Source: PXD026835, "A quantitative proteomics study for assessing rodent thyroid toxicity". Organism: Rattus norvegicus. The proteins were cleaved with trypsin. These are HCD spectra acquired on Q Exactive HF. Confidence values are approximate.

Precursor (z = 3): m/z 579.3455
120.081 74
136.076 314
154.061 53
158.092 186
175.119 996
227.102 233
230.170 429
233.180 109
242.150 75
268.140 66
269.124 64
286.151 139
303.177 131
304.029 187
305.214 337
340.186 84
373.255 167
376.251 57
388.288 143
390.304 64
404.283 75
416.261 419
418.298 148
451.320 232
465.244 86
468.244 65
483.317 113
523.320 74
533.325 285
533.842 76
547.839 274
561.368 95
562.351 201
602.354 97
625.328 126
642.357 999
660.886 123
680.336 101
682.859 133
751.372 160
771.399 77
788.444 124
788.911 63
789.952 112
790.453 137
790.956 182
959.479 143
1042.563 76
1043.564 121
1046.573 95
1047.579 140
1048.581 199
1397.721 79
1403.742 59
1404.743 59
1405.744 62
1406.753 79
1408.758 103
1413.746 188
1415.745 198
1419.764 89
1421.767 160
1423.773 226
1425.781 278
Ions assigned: y1 +R 175.119; y2 +Q 303.177; y3 +I 416.261; y5 +PE 642.357; y6 +E 771.399; y7²⁺ +K[+304.2071] 602.354; b1 +[+304.2071]-L 418.298; b2 +D 533.325; b3²⁺ +K[+304.2071] 483.317; b4²⁺ +E 547.839; b6²⁺ +PE 660.886; y1-NH3 158.092; y2-NH3 286.151; y5-NH3 625.328; a1 390.304; int(PEI) 340.186; int(PEIQ) 468.244; int(K[+304.2071]EPE) 788.444; tag ion 305.214
Likeliest peptide: [+304.2071]-LDK[+304.2071]EPEIQR
Probability: 0.99
PTMs: a TMTpro tag on the N-terminus and a TMTpro tag on K3 | Calculated monoisotopic mass: 1735.0125 Da | Precursor error: +1.2 ppm | Matched intensity: 44% | Bond coverage: 7 of 8 | Protein's organism: Rattus norvegicus | Observed mass: 1735.015 Da | Stretches of unproven order: P5-E6